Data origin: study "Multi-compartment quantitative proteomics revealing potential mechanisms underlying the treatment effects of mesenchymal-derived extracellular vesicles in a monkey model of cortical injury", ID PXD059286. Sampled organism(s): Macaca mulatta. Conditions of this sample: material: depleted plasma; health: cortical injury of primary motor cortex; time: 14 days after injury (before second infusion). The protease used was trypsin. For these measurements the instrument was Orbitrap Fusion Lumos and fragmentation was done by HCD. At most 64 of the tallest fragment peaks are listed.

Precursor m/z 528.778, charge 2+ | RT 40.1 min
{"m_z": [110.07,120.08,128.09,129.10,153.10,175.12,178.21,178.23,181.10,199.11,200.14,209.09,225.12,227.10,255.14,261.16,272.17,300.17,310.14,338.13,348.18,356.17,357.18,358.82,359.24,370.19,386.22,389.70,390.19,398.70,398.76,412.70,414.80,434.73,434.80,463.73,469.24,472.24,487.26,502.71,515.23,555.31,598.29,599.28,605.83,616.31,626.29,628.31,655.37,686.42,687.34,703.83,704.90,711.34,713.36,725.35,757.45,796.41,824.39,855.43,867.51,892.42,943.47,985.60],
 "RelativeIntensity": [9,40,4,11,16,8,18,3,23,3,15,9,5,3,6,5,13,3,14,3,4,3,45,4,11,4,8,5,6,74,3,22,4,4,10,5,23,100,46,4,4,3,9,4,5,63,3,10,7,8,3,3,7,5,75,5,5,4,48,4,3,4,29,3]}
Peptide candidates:
1. IFT[-18.0106]PETNPR (prob. 0.90)
Modifications: dehydration on T3 | Chemical formula: C48H73N13O14 | Monoisotopic mass: 1055.5400 Da | Matched intensity: 67% | Cleavages seen: 8 of 8 | Protein: Plasminogen (PLG, P12545) | Order not shown by the fragments: none
Fragment assignments:
- y8^2, 472.24
- y6, 713.36
- y7^2, 398.70
- y5, 616.31
- y4, 487.26
- y6^2, 357.18
- F immonium, 120.08
- y8, 943.47
- int(T[-18.0106]P), 181.10
- int(T[-18.0106]P-28), 153.10
- int(T[-18.0106]PE), 310.14
- y2, 272.17
- int(PE-18), 209.09
- y5-18, 598.29
- y1, 175.12
- y3, 386.22
- y7-17^2, 390.19
- y2-17, 255.14
- y7-18^2, 389.70
- y8-17^2, 463.73
- b2, 261.16
- y6-18^2, 348.18
- y5-17, 599.28
- int(PE-28), 199.11
- int(PE), 227.10